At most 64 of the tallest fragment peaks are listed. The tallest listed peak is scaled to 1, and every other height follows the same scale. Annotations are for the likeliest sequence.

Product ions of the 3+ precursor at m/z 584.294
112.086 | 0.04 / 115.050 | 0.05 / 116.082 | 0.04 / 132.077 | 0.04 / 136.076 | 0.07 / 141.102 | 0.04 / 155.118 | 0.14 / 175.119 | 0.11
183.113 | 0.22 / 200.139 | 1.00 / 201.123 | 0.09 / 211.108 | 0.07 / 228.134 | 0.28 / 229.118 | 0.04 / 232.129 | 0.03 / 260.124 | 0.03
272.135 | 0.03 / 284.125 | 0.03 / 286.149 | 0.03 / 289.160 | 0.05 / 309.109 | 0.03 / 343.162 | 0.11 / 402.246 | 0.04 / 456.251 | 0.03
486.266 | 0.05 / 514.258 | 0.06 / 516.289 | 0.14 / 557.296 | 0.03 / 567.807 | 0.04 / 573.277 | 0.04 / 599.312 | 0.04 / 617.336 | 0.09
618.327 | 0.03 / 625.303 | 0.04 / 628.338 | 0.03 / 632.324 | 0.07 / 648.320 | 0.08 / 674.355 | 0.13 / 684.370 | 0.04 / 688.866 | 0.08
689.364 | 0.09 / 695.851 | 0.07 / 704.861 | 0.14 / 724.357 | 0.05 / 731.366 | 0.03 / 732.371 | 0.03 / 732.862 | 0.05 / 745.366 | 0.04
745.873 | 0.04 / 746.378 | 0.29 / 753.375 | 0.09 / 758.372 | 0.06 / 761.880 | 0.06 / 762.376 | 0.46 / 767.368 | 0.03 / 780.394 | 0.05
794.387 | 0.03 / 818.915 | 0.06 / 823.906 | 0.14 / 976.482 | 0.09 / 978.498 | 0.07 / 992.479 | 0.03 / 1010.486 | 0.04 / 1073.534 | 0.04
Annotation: 175.119: y(1) | 648.320: y(11)++ | 704.861: y(12)++ | 762.376: y(13)++ | 818.915: y(14)++ | 115.050: b(2) | 228.134: b(3) | 343.162: b(4) | 456.251: b(5) | 557.296: b(6) | 695.851: y(12)-H2O++ | 753.375: y(13)-H2O++ | 200.139: a(3) | 183.113: internal SL-H2O | 201.123: internal SL | 229.118: internal LD | 112.086: Imm-R-NH3
Peptide call: GGLDLTTQSLTVETC(cam)R
Probability correct: 0.90
Elemental formula: C71H123N21O28S
Matched intensity: 51%
Organism: Mus musculus
Measured neutral mass: 1749.860 Da

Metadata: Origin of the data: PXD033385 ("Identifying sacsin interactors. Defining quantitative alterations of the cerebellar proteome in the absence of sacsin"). Organisms in this study: Homo sapiens and Mus musculus. Conditions of this sample: strain: C57BL/6; material: cerebellum; genotype: Sacs knockout; extract: whole tissue lysate (8 M urea); method: Orbitrap Exploris 480. Protease used: trypsin. Fragmentation was done with HCD.